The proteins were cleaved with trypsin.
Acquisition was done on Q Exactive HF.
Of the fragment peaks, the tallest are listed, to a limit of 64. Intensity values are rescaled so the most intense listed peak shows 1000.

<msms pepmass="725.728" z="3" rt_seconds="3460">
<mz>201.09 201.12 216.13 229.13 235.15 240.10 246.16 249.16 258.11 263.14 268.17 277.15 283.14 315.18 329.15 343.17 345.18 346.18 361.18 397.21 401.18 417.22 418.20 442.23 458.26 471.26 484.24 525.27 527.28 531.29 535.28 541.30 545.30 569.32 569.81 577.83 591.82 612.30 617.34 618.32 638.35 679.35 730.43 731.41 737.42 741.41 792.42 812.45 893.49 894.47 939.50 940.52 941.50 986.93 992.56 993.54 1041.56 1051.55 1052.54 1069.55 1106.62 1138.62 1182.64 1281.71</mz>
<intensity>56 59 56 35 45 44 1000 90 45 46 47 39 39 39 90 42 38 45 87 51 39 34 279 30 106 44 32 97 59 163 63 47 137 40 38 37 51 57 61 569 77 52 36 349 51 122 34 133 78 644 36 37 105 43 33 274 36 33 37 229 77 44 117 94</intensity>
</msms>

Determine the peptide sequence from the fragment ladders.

Charge 3+ and m/z 725.728 put the neutral mass of the precursor at 2174.162 Da.

y series, reading in from the C-terminus, initial value water plus a proton (19.018):
y2 246.16: +227.14 = a gap that could be A + R, or L/I + N, or Q + V
y3 361.18: +115.02 = maybe D
y4 418.20: +57.02 = G
y5 531.29: +113.09 = L/I
y6 618.32: +87.03 = S
y7 731.41: +113.09 = L/I
y8 894.47: +163.06 = Y
y9 993.54: +99.07 = V
y10 1106.62: +113.08 = L/I
Difference between MH+ and the last y ion: 1068.55 = a gap of unknown composition

b fragments, read from the N-terminus, starting with one proton (1.007):
b2 216.13: +215.12 = a gap that could be K + S
b3 345.18: +129.05 = E
b4 458.26: +113.08 = L/I
b5 545.30: +87.04 = S
b7 741.41: +196.11 = a gap that could be P + V
b8 812.45: +71.04 = A
b9 941.50: +129.05 = E
b10 1069.55: +128.05 = Q
b11 1182.64: +113.09 = L/I
b12 1281.71: +99.07 = V

Putting the steps together: [gap 215.12]ELS[gap 196.11]AEQLVYLSLG[gap 115.02][gap 227.14]. This is not a full sequence. L is written for L/I.

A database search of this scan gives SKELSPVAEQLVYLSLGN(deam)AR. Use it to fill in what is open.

215.12: SK, 215.127 by calculation
196.11: PV, 196.121 by calculation
115.02: N(deam), 115.027 by calculation
227.14: AR, 227.138 by calculation
Peptide mass: 2174.158 Da (calculated).

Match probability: 99%
Fragment matches: internal AE = 201.09, internal LS = 201.12, b2 = 216.13, y2-17 = 229.13, internal VY-28 = 235.15, internal EQ-18 = 240.10, y2 = 246.16, internal YL-28 = 249.16, internal EQ = 258.11, internal VY = 263.14, internal PVA = 268.17, internal YL = 277.15, internal AEQ = 329.15, y3-18 = 343.17, b3 = 345.18, y3 = 361.18, internal PVAE = 397.21, y4-17 = 401.18, y4 = 418.20, internal AEQL = 442.23, b4 = 458.26, b9^2+ = 471.26, internal PVAEQ = 525.27, b5-18 = 527.28, y5 = 531.29, b10^2+ = 535.28, b5 = 545.30, b11^2+ = 591.82, y6 = 618.32, internal PVAEQL = 638.35, y7 = 731.41, b7 = 741.41, b8 = 812.45, y8 = 894.47, b9 = 941.50, y9 = 993.54, a10 = 1041.56, b10-18 = 1051.55, b10-17 = 1052.54, b10 = 1069.55, y10 = 1106.62, b11 = 1182.64, b12 = 1281.71